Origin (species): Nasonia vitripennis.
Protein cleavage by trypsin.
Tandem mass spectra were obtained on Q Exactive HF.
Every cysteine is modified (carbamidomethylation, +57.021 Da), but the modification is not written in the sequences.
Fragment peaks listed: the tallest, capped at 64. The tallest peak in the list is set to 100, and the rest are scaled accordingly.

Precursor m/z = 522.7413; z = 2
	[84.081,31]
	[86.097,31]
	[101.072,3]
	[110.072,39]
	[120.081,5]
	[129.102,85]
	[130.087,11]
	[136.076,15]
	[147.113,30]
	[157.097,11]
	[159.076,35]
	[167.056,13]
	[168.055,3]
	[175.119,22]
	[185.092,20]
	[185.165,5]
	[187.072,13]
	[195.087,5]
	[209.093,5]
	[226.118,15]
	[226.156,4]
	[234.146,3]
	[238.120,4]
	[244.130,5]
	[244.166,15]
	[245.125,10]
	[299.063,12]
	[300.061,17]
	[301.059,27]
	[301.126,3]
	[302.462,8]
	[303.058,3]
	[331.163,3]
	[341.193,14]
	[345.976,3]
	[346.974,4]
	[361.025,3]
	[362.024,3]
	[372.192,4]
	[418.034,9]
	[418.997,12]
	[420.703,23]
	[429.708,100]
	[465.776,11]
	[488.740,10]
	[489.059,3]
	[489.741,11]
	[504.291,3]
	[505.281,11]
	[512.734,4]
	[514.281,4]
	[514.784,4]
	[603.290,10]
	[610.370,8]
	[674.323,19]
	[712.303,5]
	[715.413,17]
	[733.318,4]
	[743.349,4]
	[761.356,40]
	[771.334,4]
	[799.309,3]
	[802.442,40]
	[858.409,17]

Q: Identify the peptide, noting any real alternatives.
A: DAPSAFDGHK, 99%

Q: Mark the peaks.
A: 147.113 y1 | 341.193 y3 | 603.290 y5 | 674.323 y6 | 761.356 y7 | 858.409 y8 | 429.708 y8++ | 187.072 b2 | 129.102 y1-H2O | 130.087 y1-NH3 | 743.349 y7-H2O | 420.703 y8-H2O++ | 159.076 a2 | 84.081 imm(K-NH3) | 110.072 imm(H) | 120.081 imm(F)

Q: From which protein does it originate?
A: Asparagine synthetase [glutamine-hydrolyzing] (100113652, A0A7M7J4Y6), residues 376 to 385.

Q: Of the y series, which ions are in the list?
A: y1, y3, y5, y6, y7 and y8.

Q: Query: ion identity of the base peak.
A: That peak, m/z 429.708, is y8++: the last 8 residues (PSAFDGHK), charge 2+.